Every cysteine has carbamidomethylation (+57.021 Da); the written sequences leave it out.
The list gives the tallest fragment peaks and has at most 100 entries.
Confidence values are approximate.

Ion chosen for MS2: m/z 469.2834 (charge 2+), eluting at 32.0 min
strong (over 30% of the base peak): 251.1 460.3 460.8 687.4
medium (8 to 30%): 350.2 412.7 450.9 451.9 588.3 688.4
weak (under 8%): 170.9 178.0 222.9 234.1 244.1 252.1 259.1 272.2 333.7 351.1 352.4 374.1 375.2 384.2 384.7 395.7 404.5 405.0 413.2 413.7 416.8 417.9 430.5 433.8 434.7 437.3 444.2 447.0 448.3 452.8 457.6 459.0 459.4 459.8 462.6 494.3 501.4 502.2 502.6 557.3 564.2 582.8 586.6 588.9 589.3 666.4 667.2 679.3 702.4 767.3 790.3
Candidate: LHVSGGVLR (confidence 0.99)
Monoisotopic mass: 936.5505 Da | Bonds covered: 4 of 8 | Precursor neutral mass: 936.552 Da
Annotated peaks: 251.1 -> b2, 350.2 -> b3, 351.1 -> b3 13C, 412.7 -> y8²⁺, 437.3 -> b4, 460.3 -> prec-H2O²⁺, 501.4 -> y5, 502.2 -> y5 13C, 588.3 -> y6, 687.4 -> y7, 688.4 -> y7 13C

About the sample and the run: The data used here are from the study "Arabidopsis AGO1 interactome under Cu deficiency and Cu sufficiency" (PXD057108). The origin of the sample is Arabidopsis thaliana. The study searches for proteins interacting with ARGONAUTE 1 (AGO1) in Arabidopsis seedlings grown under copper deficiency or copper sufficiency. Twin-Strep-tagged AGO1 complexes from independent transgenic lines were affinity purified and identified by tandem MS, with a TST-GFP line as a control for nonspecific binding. Protein cleavage by trypsin. Instrument: Orbitrap Fusion, CID. Fragment tolerance: 0.5 m/z.